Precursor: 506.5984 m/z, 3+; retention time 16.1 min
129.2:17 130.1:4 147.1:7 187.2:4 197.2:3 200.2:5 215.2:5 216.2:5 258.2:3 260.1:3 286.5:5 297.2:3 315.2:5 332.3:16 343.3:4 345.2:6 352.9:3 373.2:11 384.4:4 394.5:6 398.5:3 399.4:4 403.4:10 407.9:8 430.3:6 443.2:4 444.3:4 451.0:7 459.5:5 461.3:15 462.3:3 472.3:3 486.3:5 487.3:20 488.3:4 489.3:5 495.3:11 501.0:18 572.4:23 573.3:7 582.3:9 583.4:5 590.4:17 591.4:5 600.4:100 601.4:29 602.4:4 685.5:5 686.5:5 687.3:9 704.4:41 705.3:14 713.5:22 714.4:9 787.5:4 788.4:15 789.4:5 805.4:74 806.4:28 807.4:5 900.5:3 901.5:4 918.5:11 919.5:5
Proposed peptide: KVSDGIITNEEGQK, probability 99%
Mods: none | Calculated mass: 1516.7733 Da | Bonds covered: 9 of 13
Fragment matches:
129.2 17 y1-H2O
130.1 4 n/a
147.1 7 y1
187.2 4 n/a
197.2 3 n/a
200.2 5 a2
215.2 5 n/a
216.2 5 n/a
258.2 3 y2-NH3
260.1 3 n/a
286.5 5 n/a
297.2 3 n/a
315.2 5 n/a
332.3 16 y3
343.3 4 n/a
345.2 6 n/a
352.9 3 n/a
373.2 11 n/a
384.4 4 n/a
394.5 6 n/a
398.5 3 n/a
399.4 4 n/a
403.4 10 y7^2
407.9 8 b8^2
430.3 6 b4
443.2 4 n/a
444.3 4 n/a
451.0 7 n/a
459.5 5 n/a
461.3 15 y4
462.3 3 y4 M+1
472.3 3 n/a
486.3 5 n/a
487.3 20 b5
488.3 4 b5 M+1
489.3 5 n/a
495.3 11 n/a
501.0 18 precursor-H2O^3
572.4 23 y5-H2O or a6
573.3 7 n/a
582.3 9 b6-H2O
583.4 5 n/a
590.4 17 y5
591.4 5 y5 M+1
600.4 100 b6
601.4 29 b6 M+1
602.4 4 n/a
685.5 5 n/a
686.5 5 n/a
687.3 9 y6-NH3
704.4 41 y6
705.3 14 y6 M+1
713.5 22 b7
714.4 9 b7 M+1
787.5 4 n/a
788.4 15 y7-NH3
789.4 5 y7-NH3 M+1
805.4 74 y7
806.4 28 y7 M+1
807.4 5 n/a
900.5 3 n/a
901.5 4 y8-NH3
918.5 11 y8
919.5 5 y8 M+1

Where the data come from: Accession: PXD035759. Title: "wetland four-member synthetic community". Experimental condition: organism: Ruminiclostridium cellulolyticum + Desulfovibrio vulgaris + Methanospirillum hungatei + Methanosaeta concilii; strain: H10 + Hildenborough + JF-1 + GP6; material: cells (quad-culture cell pellet); medium: modified VM medium with 10 g/L cellulose. Protein cleavage by trypsin. Fragmentation by HCD; spectra measured on LTQ Orbitrap Elite. Fragment m/z values are accurate only to about 0.5.